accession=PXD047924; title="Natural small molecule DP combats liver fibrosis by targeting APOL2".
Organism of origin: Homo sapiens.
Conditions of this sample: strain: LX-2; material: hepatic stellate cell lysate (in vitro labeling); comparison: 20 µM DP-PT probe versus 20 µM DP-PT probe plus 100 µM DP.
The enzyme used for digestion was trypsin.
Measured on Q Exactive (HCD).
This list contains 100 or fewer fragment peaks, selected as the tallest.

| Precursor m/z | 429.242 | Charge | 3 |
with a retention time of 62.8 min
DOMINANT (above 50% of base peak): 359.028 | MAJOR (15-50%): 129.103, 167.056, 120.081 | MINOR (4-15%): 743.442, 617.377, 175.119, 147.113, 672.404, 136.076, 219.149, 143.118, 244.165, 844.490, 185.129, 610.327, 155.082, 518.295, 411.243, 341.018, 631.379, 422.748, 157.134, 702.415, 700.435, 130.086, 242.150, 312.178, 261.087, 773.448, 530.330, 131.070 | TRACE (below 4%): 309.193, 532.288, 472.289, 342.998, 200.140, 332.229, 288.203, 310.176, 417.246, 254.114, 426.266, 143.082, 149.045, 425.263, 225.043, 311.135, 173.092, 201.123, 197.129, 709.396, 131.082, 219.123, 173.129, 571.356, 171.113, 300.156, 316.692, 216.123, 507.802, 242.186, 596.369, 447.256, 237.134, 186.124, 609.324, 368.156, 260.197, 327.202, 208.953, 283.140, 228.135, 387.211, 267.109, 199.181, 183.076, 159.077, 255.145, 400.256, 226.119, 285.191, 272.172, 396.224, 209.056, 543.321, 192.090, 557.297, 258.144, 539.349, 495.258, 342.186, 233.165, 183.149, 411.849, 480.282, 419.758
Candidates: none found
Measured neutral mass: 1284.704 Da